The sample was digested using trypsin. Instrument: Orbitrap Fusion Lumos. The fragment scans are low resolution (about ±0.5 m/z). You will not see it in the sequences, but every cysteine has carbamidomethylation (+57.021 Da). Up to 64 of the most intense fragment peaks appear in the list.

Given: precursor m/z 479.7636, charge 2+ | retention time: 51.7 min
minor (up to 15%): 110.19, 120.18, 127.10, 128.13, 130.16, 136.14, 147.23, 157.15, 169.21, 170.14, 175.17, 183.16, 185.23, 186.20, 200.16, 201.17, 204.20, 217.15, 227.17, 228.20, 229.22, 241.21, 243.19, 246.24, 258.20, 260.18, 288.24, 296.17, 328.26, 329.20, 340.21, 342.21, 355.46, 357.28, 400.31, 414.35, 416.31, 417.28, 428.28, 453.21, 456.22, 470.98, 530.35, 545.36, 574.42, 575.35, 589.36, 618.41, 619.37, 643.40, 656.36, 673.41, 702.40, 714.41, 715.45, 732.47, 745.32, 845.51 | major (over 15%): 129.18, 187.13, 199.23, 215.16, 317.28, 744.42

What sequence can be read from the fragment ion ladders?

The precursor's neutral mass is 957.513 Da, given m/z 479.7636 and charge 2+.

y series, read from the C-terminus, beginning at water plus a proton (19.018):
y1 147.23: +128.21 = K/Q
y2 204.20: +56.97 = G
y3 317.28: +113.08 = L/I
y4 416.31: +99.03 = V
y5 545.36: +129.05 = E
y6 673.41: +128.05 = K/Q
y7 744.42: +71.01 = A
Subtracting the last y ion from MH+: 214.10 = perhaps D + V, or L/I + T (order unknown)

b ladder, starting at 1.007 for a proton, read from the N-terminus:
b2 215.16: +214.15 = perhaps D + V, or L/I + T (order unknown)
b4 414.35: +199.19 = perhaps A + K/Q (order unknown)

Reading, N- to C-terminus: [214.15 Da]A(K/Q)EVLG(K/Q) (unresolved stretches are given as masses). L is written for L/I.

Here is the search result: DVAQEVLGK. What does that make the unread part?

DV accounts for the 214.15 gap (calc. 214.095).
Its calculated mass is 957.513 Da, and the precursor gives 957.513.

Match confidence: firm
Peak annotations: y1+ 147.23, y2+ 204.20, y3+ 317.28, y4+ 416.31, y5+ 545.36, y6+ 673.41, y7+ 744.42, b2+ 215.16, b4+ 414.35, y1-H2O+ 129.18, y6-NH3+ 656.36, a2+ 187.13, a3+ 258.20, y7+ isotope 745.32